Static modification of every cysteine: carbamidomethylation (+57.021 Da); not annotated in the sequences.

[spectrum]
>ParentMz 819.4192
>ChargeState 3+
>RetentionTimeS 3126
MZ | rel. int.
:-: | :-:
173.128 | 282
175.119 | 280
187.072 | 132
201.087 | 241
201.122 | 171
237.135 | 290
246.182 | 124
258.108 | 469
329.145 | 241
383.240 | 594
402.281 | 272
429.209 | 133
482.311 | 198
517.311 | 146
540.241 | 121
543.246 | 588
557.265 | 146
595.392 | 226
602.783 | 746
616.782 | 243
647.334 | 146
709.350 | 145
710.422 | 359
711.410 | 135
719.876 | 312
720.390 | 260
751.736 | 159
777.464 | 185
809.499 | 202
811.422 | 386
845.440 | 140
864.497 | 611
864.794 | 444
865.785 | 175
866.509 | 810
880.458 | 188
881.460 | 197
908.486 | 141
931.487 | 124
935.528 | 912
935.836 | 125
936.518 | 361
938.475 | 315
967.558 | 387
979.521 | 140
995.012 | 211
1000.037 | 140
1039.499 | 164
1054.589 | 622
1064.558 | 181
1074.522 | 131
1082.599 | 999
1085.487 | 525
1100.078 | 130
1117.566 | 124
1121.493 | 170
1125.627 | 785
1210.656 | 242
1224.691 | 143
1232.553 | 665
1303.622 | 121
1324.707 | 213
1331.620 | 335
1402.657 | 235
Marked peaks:
m/z 246.182: y(2)
m/z 383.240: y(3)
m/z 482.311: y(4)
m/z 595.392: y(5)
m/z 710.422: y(6)
m/z 866.509: y(8)
m/z 967.558: y(9)
m/z 1054.589: y(10)
m/z 1125.627: y(11)
m/z 1224.691: y(12)
m/z 1000.037: y(18) 2+
m/z 1064.558: y(19) 2+
m/z 1100.078: y(20) 2+
m/z 258.108: b(3)
m/z 329.145: b(4)
m/z 1085.487: b(10)
m/z 543.246: b(10) 2+
m/z 1232.553: b(11)
m/z 616.782: b(11) 2+
m/z 1331.620: b(12)
m/z 1402.657: b(13)
m/z 1303.622: a(12)
m/z 187.072: internal-GE
m/z 201.087: internal-EA
m/z 237.135: internal-VH
Peptide candidates:
1. AGEAEQVERDFVASTGVDLVHVK - 99%
Formula: C106H170N30O37; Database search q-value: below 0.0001; Order not fixed by the main ion series: A1-E3, Q6-D10, G16-V17, V22-K23

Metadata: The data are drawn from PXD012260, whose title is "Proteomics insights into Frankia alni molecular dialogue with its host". Taxon: Frankia alni ACN14a. Sample details: strain: ACN14a. Protease: trypsin. Mass spectrometer used: Q Exactive.